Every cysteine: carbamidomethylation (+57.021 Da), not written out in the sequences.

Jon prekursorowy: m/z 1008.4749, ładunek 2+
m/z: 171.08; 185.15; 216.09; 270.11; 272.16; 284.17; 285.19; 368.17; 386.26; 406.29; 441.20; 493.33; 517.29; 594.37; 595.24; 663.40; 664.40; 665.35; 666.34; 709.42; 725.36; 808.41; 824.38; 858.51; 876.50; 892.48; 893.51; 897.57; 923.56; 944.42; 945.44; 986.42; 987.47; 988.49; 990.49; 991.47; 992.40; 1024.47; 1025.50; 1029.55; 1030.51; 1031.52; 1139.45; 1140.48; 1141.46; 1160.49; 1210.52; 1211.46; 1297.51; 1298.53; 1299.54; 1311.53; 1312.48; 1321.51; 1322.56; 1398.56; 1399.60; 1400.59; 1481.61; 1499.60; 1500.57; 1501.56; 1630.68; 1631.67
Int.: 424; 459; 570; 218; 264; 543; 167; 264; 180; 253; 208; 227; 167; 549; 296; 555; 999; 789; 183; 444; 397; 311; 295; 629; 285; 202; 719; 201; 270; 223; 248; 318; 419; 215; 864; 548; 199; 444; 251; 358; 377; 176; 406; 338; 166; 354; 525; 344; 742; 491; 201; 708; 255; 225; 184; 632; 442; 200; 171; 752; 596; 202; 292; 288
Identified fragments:
m/z 270.11: y2
m/z 406.29: y3
m/z 493.33: y4
m/z 594.37: y5
m/z 709.42: y6
m/z 808.41: y7
m/z 1024.47: y9
m/z 1139.45: y10
m/z 1210.52: y11
m/z 1297.51: y12
m/z 1398.56: y13
m/z 1499.60: y14
m/z 1630.68: y15
m/z 171.08: b2
m/z 386.26: b4
m/z 517.29: b5
m/z 992.40: b10
m/z 1481.61: y14-H2O
m/z 368.17: b4-H2O
m/z 923.56: y8 or y17++
m/z 1025.50: y9 iso1
m/z 1140.48: y10 iso1
m/z 1211.46: y11 iso1
m/z 1298.53: y12 iso1
m/z 1399.60: y13 iso1
m/z 1500.57: y14 iso1
m/z 1631.67: y15 iso1
First choice: GLSQMTTSADTDVDTSK[Label:13C(6)15N(2)]DK[Label:13C(6)15N(2)] - secure, 99%
Mods: a heavy SILAC label on K17 and a heavy SILAC label on K19
Theoretical neutral mass: 2014.9336 Da
Precursor error: +0.8 ppm
Cleavages seen: 14 of 18
Taxon: Homo sapiens
Measured neutral mass: 2014.935 Da

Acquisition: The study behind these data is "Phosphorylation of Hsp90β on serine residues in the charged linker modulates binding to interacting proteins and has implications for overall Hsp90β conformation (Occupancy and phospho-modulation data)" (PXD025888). The origin of the sample is Homo sapiens. Acquired on Orbitrap Fusion. Low-resolution MS/MS; allow 0.5 m/z on fragment masses.